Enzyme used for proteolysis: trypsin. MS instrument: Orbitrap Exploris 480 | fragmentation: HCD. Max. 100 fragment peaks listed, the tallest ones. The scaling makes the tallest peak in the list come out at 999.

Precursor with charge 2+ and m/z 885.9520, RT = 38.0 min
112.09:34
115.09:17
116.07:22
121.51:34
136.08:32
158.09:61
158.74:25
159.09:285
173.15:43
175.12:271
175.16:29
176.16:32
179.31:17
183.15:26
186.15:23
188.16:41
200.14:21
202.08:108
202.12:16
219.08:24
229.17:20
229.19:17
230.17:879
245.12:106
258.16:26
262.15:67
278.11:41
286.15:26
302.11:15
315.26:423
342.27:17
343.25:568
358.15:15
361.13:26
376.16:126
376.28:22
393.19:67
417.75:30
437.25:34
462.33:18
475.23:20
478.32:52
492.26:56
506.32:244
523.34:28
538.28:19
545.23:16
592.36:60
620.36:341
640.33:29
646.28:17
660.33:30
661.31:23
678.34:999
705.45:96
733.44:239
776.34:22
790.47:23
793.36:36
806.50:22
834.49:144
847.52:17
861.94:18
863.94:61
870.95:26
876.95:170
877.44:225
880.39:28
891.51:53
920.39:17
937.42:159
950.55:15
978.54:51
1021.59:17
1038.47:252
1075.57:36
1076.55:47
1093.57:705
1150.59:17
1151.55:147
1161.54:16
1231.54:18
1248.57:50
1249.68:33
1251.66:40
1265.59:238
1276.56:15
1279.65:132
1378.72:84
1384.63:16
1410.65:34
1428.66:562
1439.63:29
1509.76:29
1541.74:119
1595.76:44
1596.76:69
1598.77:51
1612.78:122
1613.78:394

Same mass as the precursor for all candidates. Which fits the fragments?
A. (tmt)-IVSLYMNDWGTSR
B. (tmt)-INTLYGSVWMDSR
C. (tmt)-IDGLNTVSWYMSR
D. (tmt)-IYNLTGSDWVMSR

Choice D, (tmt)-IYNLTGSDWVMSR. b and y ions matched to peaks: 6 for A, 12 for B, 8 for C and 23 for D.

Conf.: 99%
Peak labels: 175.12 (y1) | 262.15 (y2) | 393.19 (y3) | 492.26 (y4) | 678.34 (y5) | 793.36 (y6) | 880.39 (y7) | 937.42 (y8) | 1038.47 (y9) | 1151.55 (y10) | 1265.59 (y11) | 1428.66 (y12) | 343.25 (b1) | 506.32 (b2) | 620.36 (b3) | 733.44 (b4) | 834.49 (b5) | 891.51 (b6) | 978.54 (b7) | 1093.57 (b8) | 1279.65 (b9) | 1378.72 (b10) | 1509.76 (b11) | 158.09 (y1-NH3) | 245.12 (y2-NH3) | 376.16 (y3-NH3) | 475.23 (y4-NH3) | 660.33 (y5-H2O) | 661.31 (y5-NH3) | 776.34 (y6-NH3) | 920.39 (y8-NH3) | 1248.57 (y11-NH3) | 1410.65 (y12-H2O) | 1075.57 (b8-H2O) | 1076.55 (b8-NH3) | 315.26 (a1) | 478.32 (a2) | 592.36 (a3) | 705.45 (a4) | 806.50 (a5) | 950.55 (a7) | 1251.66 (a9) | 876.95 (p-H2O++) | 877.44 (p-NH3++) | 219.08 (int. MS) | 258.16 (int. WV-CO) | 278.11 (int. YN) | 286.15 (int. WV) | 302.11 (int. DW) | 361.13 (int. TGSD) | 112.09 (imm R-NH3) | 136.08 (imm Y) | 159.09 (imm W) | 230.17 (tag ion)